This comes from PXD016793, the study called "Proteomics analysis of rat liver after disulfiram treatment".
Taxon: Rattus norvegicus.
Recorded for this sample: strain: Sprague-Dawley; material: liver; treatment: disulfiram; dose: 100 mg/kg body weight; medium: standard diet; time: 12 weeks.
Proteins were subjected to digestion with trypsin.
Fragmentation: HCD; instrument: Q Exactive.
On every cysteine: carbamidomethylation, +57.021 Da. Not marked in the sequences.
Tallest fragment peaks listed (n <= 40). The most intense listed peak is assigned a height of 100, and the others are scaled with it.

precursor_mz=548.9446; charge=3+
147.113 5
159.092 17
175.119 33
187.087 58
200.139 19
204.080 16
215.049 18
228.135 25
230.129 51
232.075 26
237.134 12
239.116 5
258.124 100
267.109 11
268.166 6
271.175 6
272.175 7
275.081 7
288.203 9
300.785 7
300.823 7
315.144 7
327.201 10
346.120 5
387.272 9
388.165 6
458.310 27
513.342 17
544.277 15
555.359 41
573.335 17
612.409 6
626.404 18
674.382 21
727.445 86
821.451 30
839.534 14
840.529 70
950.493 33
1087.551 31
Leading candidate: ACNLVHEFTDAVIR (confidence 99%)
Modified residues: only the fixed ones | Chemical formula: C71H113N21O22S | Calculated monoisotopic mass: 1643.8090 Da | Matched intensity: 32% | Protein match: Cytochrome P450 4F1 (Cyp4f1, P33274) | Protein positions: 259-272 | Taxon: Rattus norvegicus | Observed mass: 1643.812 Da
Peak identities: 175.119 = y(1) | 204.080 = a(2) | 232.075 = b(2) | 271.175 = y(2)-NH3 | 288.203 = y(2) | 327.201 = NLV internal | 346.120 = b(3) | 387.272 = y(3) | 388.165 = CNL internal | 458.310 = y(4) | 544.277 = y(9)^2 | 573.335 = y(5) | 674.382 = y(6) | 821.451 = y(7) | 950.493 = y(8) | 1087.551 = y(9)